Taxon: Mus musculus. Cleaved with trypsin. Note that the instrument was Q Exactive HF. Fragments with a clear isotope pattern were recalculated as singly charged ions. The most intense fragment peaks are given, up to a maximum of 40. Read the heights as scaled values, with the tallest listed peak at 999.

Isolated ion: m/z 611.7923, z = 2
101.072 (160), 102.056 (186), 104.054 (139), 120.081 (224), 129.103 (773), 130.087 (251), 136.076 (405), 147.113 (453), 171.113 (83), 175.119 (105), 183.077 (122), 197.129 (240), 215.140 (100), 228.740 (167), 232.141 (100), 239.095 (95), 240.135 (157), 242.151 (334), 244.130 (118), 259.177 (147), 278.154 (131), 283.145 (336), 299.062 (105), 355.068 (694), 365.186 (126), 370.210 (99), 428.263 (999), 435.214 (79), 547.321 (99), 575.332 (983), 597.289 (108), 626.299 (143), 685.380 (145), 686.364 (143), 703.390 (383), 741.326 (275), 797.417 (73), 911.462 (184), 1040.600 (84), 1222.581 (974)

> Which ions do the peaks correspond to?
y1 +K 147.113
y2 +M 278.154
y3 +S 365.186
y5 +FN 626.299
y6 +D 741.326
y7^2 +K 435.214
b5 597.289
y1-H2O 129.103
y1-NH3 130.087
a2 197.129
precursor 1222.581
imm. Q 101.072
imm. E 102.056
imm. M 104.054
imm. F 120.081

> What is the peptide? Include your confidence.
(-17.03)-QLEKDFNSMK (0.99)

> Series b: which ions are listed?
b5.